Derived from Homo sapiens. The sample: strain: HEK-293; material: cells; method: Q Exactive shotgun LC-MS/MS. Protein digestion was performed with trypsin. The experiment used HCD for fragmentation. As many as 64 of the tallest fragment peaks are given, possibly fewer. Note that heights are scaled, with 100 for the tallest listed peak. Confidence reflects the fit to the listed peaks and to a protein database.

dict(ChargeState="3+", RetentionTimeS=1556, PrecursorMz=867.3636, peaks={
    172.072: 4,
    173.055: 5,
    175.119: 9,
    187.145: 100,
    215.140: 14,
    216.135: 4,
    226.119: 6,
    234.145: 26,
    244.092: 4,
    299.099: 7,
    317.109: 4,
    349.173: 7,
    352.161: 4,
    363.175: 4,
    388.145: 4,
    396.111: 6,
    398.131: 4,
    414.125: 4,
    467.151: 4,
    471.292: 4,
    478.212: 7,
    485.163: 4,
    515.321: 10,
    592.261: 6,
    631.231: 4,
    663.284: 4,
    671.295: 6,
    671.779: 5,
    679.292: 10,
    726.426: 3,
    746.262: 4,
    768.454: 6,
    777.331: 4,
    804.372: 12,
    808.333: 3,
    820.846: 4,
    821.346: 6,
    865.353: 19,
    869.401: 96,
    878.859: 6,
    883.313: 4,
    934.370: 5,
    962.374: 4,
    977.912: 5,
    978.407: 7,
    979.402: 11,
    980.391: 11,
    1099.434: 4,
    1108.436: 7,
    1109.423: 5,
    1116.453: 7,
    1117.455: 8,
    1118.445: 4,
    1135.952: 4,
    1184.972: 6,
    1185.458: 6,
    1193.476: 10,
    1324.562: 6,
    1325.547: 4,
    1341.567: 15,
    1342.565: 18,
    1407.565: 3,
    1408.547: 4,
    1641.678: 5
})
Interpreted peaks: 172.072 is int(NG); 173.055 is int(DG); 187.145 is a2; 215.140 is b2; 216.135 is y2-H2O; 226.119 is int(QP); 234.145 is y2; 244.092 is int(QD); 317.109 is int(GGSD); 349.173 is y3; 388.145 is int(GESN); 478.212 is y4; 592.261 is y5; 671.779 is y12++; 679.292 is y6; 808.333 is y7; 821.346 is y15++; 865.353 is y8; 878.859 is y16++; 934.370 is y17-NH3++; 962.374 is y9-H2O; 978.407 is y18++; 980.391 is y9; 1099.434 is y10-H2O; 1117.455 is y10; 1184.972 is y23-NH3++; 1193.476 is y23++; 1324.562 is y12-H2O; 1325.547 is y12-NH3; 1342.565 is y12; 1641.678 is y15
Top hit: TLNGGSDAQDGNQPQHN(deam)GESNEDSK
Confidence: low
Not ruled out: TLNGGSDAQDGN(deam)QPQHNGESNEDSK [very low]; TLNGGSDAQDGNQPQ(deam)HNGESNEDSK [very low]; TLNGGSDAQDGNQ(deam)PQHNGESNEDSK [very low]
The peaks do not settle the modification site.